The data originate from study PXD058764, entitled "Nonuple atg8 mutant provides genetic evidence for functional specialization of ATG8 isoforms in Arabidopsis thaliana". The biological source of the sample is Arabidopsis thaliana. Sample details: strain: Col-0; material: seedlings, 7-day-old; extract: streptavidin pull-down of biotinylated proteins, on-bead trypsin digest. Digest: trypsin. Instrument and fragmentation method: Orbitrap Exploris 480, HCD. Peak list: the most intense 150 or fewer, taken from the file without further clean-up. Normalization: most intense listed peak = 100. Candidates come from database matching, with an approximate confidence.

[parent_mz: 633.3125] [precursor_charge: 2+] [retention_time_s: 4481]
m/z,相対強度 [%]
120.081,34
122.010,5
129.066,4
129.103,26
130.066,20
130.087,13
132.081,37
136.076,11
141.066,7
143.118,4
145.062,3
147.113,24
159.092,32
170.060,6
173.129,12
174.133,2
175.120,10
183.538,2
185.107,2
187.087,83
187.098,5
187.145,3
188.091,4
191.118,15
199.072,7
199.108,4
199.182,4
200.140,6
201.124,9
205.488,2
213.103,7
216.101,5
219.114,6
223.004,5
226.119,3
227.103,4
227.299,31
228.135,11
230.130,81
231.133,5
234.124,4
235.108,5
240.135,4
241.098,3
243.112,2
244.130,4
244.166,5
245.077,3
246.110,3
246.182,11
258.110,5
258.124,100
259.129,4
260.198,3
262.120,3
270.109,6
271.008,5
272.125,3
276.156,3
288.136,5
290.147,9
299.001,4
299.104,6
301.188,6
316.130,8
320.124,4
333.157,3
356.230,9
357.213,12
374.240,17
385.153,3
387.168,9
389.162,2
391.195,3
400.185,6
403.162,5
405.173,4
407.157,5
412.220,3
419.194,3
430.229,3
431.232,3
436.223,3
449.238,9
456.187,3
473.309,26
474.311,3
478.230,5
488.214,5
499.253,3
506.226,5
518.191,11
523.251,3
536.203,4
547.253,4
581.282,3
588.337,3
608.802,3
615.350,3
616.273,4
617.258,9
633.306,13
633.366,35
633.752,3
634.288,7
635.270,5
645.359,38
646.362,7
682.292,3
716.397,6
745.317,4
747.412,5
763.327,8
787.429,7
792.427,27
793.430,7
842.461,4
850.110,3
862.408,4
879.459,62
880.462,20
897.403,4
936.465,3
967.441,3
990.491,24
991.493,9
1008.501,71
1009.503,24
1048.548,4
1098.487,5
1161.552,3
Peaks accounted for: 120.081 = immonium F; 129.103 = y1-H2O; 130.087 = y1-NH3; 147.113 = y1; 159.092 = immonium W; 200.140 = int. VQ-CO; 228.135 = int. VQ; 230.130 = a2; 231.133 = a2 M+1; 235.108 = int. SF; 246.182 = y2; 258.124 = b2; 259.129 = b2 M+1; 272.125 = int. GDV; 288.136 = int. WE-CO; 316.130 = int. WE; 320.124 = int. FGD; 356.230 = y3-H2O; 357.213 = y3-NH3; 374.240 = y3; 385.153 = int. WES-H2O; 387.168 = b3; 400.185 = int. GDVQ; 403.162 = int. WES; 407.157 = int. SFGD; 419.194 = int. FGDV; 456.187 = b4-H2O; 473.309 = y4; 474.311 = y4 M+1; 588.337 = y5; 645.359 = y6; 646.362 = y6 M+1; 792.427 = y7; 793.430 = y7 M+1; 879.459 = y8; 880.462 = y8 M+1; 990.491 = y9-H2O; 991.493 = y9-H2O M+1; 1008.501 = y9; 1009.503 = y9 M+1
Candidate sequences:
  AWESFGDVQVK (99%)
Modifications: none; Formula: C58H84N14O18; Intensity explained: 55%; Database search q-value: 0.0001; Protein match: Succinate dehydrogenase [ubiquinone] flavoprotein subunit 1, mitochondrial (SDH1-1, O82663); Protein positions: 532-542; Protein's organism: Arabidopsis thaliana